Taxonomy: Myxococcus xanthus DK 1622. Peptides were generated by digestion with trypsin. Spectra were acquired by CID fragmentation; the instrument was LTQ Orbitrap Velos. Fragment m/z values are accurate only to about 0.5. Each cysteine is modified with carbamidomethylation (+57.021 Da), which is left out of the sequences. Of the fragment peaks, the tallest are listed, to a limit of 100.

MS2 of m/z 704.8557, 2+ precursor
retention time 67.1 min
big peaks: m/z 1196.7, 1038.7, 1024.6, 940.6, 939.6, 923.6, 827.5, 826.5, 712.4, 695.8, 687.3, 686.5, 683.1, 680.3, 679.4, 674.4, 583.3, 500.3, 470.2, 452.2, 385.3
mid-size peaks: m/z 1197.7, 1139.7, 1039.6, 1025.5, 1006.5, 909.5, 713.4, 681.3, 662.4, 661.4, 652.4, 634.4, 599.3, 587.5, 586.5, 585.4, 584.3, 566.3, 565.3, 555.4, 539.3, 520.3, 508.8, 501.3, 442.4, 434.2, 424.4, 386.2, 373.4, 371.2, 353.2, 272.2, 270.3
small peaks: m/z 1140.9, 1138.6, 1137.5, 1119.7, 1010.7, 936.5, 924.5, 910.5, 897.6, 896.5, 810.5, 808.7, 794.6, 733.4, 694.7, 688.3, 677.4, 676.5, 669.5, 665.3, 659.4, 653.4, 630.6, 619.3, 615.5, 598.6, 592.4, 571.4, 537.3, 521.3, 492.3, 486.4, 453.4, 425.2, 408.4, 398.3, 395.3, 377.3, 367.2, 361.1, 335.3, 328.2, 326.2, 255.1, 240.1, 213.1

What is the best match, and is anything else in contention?
PDGTVLNPDDLPR - 99%

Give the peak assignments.
213.1 = b_2; 270.3 = b_3; 272.2 = y_2; 353.2 = b_4-H2O; 371.2 = b_4; 385.3 = y_3; 386.2 = y_3 M+1; 452.2 = b_5-H2O; 453.4 = b_5-H2O M+1; 470.2 = b_5 or y_8++; 500.3 = y_4; 501.3 = y_4 M+1; 555.4 = a_6; 565.3 = b_6-H2O; 566.3 = b_6-H2O M+1; 583.3 = b_6; 584.3 = b_6 M+1; 679.4 = b_7-H2O; 680.3 = b_7-NH3; 681.3 = b_7-NH3 M+1; 695.8 = prec-H2O++; 712.4 = y_6; 713.4 = y_6 M+1; 826.5 = y_7; 827.5 = y_7 M+1; 909.5 = b_9; 910.5 = b_9 M+1; 939.6 = y_8; 940.6 = y_8 M+1; 1006.5 = b_10-H2O; 1024.6 = b_10; 1025.5 = b_10 M+1; 1038.7 = y_9; 1039.6 = y_9 M+1; 1137.5 = b_11; 1138.6 = b_11 M+1; 1139.7 = y_10; 1140.9 = y_10 M+1; 1196.7 = y_11; 1197.7 = y_11 M+1

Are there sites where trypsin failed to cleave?
No site was missed.

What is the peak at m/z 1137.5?
The identity of the m/z 1137.5 peak is b_11: the first 11 residues (PDGTVLNPDDL), charge 1+.

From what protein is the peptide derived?
Porin (MXAN_5855, Q1D031), residues 205 to 217.